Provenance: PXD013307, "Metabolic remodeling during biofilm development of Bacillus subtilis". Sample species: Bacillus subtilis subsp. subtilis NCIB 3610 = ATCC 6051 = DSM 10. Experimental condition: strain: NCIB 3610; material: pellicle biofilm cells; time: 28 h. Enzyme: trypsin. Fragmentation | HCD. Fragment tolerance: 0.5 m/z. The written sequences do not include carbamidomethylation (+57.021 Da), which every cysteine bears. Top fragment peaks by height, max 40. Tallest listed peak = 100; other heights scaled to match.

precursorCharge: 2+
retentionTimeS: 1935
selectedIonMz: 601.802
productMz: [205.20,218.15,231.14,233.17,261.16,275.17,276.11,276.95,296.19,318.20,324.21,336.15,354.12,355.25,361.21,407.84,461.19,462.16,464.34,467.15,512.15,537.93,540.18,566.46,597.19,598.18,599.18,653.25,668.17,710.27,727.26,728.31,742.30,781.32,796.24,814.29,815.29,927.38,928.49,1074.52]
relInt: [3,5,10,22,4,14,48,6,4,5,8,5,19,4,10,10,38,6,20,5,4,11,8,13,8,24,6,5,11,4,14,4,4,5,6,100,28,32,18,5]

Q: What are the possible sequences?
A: AGFISEHWGAK, secure, 99%

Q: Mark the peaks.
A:
814.29  y7
276.11  b3
461.19  y4
927.38  y8
815.29  y7 isotope
598.18  y5
464.34  y8++
928.49  y8 isotope
727.26  y6
275.17  y3
566.46  y10++
537.93  y9++
361.21  a4
407.84  y7++
599.18  y5 isotope
796.24  y7-H2O
462.16  y4 isotope
218.15  y2
1074.52  y9
728.31  y6 isotope
742.30  b7
710.27  y6-NH3

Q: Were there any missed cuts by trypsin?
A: Zero.

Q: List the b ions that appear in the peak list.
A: b3 and b7.

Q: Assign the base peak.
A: m/z: 814.29 | Ion: y7 | Description: the last 7 residues (SEHWGAK), charge 1+